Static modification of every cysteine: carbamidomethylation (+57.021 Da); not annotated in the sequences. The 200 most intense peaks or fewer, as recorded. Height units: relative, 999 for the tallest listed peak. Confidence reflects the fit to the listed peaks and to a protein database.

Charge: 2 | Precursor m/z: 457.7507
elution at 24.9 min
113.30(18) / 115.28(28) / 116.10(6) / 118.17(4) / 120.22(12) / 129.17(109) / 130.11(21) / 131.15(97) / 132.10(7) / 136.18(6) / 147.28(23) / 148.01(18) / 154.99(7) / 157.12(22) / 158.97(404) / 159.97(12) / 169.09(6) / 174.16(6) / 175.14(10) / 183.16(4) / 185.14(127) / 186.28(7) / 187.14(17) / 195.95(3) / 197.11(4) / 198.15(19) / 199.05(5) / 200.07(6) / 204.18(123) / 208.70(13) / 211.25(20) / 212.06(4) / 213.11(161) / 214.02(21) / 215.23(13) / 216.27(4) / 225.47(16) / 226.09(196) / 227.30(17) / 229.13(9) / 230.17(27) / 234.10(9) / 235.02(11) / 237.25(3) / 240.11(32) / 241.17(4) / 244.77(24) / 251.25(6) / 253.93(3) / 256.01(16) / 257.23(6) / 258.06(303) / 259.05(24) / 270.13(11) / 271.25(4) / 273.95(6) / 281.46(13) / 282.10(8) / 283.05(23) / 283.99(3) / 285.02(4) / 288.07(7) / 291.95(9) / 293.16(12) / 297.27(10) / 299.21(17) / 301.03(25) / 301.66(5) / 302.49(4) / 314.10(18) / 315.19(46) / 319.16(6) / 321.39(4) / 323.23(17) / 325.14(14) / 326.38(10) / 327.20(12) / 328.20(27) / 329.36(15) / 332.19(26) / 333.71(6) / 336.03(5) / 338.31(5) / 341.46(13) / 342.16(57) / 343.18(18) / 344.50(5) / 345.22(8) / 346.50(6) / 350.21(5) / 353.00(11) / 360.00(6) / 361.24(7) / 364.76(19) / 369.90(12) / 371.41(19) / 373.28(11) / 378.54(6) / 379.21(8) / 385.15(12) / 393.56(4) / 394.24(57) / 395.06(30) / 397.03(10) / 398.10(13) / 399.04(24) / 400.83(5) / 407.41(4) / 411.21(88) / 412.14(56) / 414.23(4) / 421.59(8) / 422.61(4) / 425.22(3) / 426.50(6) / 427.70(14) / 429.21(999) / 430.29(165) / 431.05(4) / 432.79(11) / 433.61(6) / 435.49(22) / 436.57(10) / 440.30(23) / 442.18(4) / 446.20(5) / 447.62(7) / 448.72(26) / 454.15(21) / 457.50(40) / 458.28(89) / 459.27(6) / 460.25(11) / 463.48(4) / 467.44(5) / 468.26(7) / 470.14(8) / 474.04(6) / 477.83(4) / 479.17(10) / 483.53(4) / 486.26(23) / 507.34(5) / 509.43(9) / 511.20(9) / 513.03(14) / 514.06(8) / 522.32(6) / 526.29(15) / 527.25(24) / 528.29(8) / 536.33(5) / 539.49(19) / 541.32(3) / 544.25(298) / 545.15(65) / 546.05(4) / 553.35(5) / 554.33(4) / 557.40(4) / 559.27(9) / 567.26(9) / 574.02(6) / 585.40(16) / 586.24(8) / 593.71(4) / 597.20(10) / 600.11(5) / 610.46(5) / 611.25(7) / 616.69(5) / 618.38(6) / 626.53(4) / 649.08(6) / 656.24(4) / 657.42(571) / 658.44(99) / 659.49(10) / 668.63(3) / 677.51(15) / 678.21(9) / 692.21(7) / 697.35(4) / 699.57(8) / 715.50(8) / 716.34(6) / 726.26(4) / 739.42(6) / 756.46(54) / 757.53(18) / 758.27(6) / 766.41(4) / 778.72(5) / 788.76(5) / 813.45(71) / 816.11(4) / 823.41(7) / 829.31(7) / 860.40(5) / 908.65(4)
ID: TGVLDPQGK
ID confidence: high
Mods: none; Chemical formula: C39H67N11O14; Monoisotopic mass: 913.4869 Da; Precursor mass error: -0.1 ppm; Share of listed intensity explained: 61%; Bonds covered: 8 of 8; Protein: Phosphoribosylformylglycinamidine synthase subunit PurS (purS, A0AAX3WGC4); Precursor neutral mass: 913.487 Da; Residues the ladder does not order: none
What each peak is: 147.28 [y1] | 204.18 [y2] | 332.19 [y3] | 429.21 [y4] | 544.25 [y5] | 657.42 [y6] | 756.46 [y7] | 813.45 [y8] | 158.97 [b2] | 258.06 [b3] | 486.26 [b5] | 129.17 [y1-H2O] | 315.19 [y3-NH3] | 411.21 [y4-H2O] | 527.25 [y5-NH3] | 240.11 [b3-H2O] | 131.15 [a2] | 230.17 [a3] | 448.72 [p-H2O(2+)] | 430.29 [y4+i] | 528.29 [y5-NH3+i] | 545.15 [y5+i] | 658.44 [y6+i] | 757.53 [y7+i]

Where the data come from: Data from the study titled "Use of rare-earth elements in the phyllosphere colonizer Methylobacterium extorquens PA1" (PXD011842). Sampled organism(s): Methylorubrum extorquens PA1. Conditions of this sample: strain: PA1; material: bacterial cells. The enzyme used for digestion was trypsin. These are HCD spectra acquired on Orbitrap Fusion. Fragment m/z values are accurate only to about 0.5.